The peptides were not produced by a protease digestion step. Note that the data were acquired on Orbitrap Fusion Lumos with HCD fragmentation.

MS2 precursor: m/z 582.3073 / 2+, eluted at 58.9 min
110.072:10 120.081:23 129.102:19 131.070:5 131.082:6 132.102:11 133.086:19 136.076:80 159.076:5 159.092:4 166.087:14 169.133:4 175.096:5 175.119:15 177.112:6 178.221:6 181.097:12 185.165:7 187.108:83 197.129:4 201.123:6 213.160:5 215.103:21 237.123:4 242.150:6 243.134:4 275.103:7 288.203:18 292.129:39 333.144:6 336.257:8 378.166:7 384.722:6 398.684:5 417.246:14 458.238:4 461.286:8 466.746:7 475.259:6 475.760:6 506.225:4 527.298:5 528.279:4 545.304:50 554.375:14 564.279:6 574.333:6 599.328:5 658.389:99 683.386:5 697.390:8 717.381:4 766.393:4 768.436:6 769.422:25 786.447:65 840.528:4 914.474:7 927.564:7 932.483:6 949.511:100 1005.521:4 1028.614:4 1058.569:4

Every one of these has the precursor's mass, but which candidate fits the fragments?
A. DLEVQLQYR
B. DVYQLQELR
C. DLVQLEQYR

B
How many b and y ions does each candidate match? 1 for A, 11 for B and 1 for C.

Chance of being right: 99%
Assigned peaks: 136.08 is imm. Y, 175.12 is y_1, 187.11 is a_2, 215.10 is b_2, 242.15 is int. QL, 243.13 is int. EL, 288.20 is y_2, 292.13 is int. YQ, 378.17 is b_3, 384.72 is y_6-H2O 2+, 417.25 is y_3, 466.75 is y_7-NH3 2+, 475.26 is y_7 2+, 475.76 is y_7 2+ M+1, 506.23 is b_4, 527.30 is y_4-H2O, 528.28 is y_4-NH3, 545.30 is y_4, 658.39 is y_5, 768.44 is y_6-H2O, 769.42 is y_6-NH3, 786.45 is y_6, 932.48 is y_7-NH3, 949.51 is y_7